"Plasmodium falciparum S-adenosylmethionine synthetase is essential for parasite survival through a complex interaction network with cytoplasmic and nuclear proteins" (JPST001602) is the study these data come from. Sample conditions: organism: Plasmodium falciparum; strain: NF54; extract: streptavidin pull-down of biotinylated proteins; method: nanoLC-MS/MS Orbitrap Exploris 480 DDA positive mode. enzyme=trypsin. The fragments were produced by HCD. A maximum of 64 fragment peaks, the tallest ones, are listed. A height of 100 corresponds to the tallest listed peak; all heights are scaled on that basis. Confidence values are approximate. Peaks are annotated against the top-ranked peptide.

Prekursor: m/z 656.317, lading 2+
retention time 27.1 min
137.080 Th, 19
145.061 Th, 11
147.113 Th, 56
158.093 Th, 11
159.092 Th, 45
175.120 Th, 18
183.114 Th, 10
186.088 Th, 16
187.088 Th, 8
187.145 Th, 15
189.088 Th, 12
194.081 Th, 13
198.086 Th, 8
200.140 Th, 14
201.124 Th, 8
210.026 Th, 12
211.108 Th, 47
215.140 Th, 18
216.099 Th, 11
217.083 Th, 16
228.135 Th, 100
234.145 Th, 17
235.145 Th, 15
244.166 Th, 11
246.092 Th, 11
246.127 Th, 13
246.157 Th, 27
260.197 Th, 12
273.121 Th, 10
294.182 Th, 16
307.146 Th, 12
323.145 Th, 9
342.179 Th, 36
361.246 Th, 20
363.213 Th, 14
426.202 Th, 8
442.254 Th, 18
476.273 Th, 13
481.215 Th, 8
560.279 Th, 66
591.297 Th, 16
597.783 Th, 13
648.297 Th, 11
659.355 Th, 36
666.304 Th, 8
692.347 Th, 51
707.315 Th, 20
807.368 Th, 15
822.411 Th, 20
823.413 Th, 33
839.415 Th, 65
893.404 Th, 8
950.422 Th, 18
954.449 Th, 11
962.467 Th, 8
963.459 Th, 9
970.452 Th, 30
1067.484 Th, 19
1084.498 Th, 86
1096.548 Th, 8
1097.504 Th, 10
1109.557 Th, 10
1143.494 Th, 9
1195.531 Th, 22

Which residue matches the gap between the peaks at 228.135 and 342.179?
That is a gap of 114.044, so it matches asparagine (N) (residue mass 114.043).

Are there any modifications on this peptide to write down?
No modification to report.

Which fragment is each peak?
147.113 → y1
187.145 → internal TL-CO
189.088 → internal TD-CO
200.140 → a2
211.108 → b2-NH3
215.140 → internal TL
217.083 → internal TD
228.135 → b2
246.092 → internal NM
260.197 → y2
342.179 → b3
361.246 → y3
476.273 → y4
591.297 → y5
597.783 → y10-H2O^2
692.347 → y6
839.415 → y7
970.452 → y8
1084.498 → y9
1195.531 → y10-NH3

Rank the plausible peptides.
VQNMFTDDTLK [99%]
Another precursor seems to contribute: NAHSATTWSGQYVGGAEAR/3 at m/z 654.98, with y1 175.120, b2 186.088, y2 246.157, b3 323.145, b5 481.215, y6 560.279, y8 822.411